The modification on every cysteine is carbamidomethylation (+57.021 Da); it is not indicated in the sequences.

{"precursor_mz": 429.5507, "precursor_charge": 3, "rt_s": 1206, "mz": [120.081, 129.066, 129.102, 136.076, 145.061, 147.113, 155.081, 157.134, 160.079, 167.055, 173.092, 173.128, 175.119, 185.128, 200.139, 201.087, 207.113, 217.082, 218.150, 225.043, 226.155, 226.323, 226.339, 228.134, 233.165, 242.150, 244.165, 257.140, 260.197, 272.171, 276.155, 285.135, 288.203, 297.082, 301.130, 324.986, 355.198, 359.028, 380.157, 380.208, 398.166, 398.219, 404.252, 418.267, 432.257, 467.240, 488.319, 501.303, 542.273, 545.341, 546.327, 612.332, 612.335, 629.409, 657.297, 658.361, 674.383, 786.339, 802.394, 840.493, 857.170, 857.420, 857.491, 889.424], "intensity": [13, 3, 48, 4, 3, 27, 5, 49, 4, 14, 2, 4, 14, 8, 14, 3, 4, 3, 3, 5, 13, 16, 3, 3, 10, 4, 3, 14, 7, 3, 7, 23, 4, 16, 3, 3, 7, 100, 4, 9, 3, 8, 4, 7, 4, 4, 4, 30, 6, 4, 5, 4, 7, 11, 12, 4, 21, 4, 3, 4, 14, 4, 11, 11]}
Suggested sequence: HFISGDEPKEK
Conf.: 99%
Chemical formula: C57H87N15O19
Monoisotopic mass: 1285.6303 Da
Precursor error: +0.0 ppm
Protein: 2',3'-cyclic-nucleotide 3'-phosphodiesterase (Cnp, P13233)
Residues: 224-234
Measured neutral mass: 1285.630 Da
Order taken from the database: H1-F2
Assignments:
120.08  F immonium
129.10  y1-H2O
147.11  y1
242.15  y4-H2O++
257.14  a2
276.16  y2
285.14  b2
355.20  int(EPK)
380.21  b3-H2O
398.22  b3
404.25  y3
467.24  b4-H2O
501.30  y4
542.27  b5
612.34  y5-H2O
657.30  b6
786.34  b7
802.39  y7
889.42  y8

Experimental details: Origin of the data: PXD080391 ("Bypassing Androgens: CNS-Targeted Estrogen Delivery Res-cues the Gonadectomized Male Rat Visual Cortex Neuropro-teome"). The sample derives from Rattus norvegicus. Sample details: strain: Brown Norway; material: visual cortex; treatment: orchiectomy. Enzyme used for proteolysis: trypsin. Spectra from Orbitrap Exploris 480.